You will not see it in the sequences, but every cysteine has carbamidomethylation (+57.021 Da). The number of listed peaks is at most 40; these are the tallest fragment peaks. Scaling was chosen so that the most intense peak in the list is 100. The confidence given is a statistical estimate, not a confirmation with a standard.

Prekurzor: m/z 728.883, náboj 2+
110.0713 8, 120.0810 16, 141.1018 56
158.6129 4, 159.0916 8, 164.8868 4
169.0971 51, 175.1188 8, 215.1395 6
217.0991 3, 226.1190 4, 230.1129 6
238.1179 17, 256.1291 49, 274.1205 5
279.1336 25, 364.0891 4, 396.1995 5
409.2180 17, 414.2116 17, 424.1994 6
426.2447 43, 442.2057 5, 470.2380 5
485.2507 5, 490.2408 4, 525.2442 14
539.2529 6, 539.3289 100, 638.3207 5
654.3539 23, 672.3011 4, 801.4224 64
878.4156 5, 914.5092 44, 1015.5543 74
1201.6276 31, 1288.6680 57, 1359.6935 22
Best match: PASWTLFDLPGPR
Est. probability: 0.99
PTMs: none
Calculated monoisotopic mass: 1455.7510 Da
Bond coverage: 10 of 12
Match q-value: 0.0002
From protein: Pleckstrin homology domain-containing family G member 3 (Plekhg3, Q4VAC9)
Species: Mus musculus
Precursor neutral mass: 1455.751 Da
Marked peaks: y1 (175.1188), y4 (426.2447), y5 (539.3289), y6 (654.3539), y7 (801.4224), y8 (914.5092), y9 (1015.5543), y10 (1201.6276), y11 (1288.6680), y12 (1359.6935), b2 (169.0971), b3 (256.1291), b4 (442.2057), y4-NH3 (409.2180), b3-H2O (238.1179), b4-H2O (424.1994), b5-H2O (525.2442), b6-H2O (638.3207), a2 (141.1018), a4 (414.2116), internal TL (215.1395), imm(F) (120.0810), imm(W) (159.0916)

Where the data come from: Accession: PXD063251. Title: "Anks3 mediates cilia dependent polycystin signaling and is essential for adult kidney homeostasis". The specimen is from Mus musculus. Conditions of this sample: strain: Pkd1 flox/flox; Pax8rtTA; TetOCre; material: primary kidney cell culture; extract: anti-Anks3 immunoprecipitate, 75 kDa gel band. The peptides result from digestion with trypsin. Data acquired on Q Exactive Plus.